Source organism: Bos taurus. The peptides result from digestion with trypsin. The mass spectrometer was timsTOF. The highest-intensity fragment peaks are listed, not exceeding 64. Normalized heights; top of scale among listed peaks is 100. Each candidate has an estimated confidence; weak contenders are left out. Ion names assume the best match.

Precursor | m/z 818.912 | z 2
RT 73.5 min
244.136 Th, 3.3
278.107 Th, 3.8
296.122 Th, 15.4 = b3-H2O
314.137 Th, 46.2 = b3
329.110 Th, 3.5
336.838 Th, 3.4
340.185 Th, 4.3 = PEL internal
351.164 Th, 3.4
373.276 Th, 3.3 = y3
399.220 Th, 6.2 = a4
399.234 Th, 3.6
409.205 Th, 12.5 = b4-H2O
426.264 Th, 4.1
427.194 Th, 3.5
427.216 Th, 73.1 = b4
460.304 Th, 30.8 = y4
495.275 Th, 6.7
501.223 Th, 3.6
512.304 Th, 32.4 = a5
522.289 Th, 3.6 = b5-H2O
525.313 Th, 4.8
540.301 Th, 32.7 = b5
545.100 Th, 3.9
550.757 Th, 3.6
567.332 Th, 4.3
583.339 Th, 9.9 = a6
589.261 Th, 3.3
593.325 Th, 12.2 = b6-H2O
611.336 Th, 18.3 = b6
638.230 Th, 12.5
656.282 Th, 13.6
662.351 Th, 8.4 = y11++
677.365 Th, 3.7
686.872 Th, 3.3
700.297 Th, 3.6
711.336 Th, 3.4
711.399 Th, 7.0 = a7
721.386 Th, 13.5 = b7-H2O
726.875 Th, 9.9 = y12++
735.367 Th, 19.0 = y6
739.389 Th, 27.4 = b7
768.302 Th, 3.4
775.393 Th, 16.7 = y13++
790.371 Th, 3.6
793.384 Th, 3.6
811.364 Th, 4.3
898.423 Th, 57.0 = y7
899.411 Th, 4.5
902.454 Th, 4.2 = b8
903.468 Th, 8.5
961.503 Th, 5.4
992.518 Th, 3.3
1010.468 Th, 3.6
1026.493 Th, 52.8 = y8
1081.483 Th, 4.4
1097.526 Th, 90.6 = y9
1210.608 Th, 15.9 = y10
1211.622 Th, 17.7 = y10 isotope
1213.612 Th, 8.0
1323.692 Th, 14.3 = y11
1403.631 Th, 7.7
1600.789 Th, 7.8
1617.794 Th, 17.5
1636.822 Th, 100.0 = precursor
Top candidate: SPELLAQYC(cam)DSLLK (prob. 99%)
Backbone bonds with an ion: 10 of 13
Protein match: Cullin-1 (LOC112446327, A0AAA9TP30)
Taxon: Bos taurus
Order taken from the database: C9-D10, L12-K14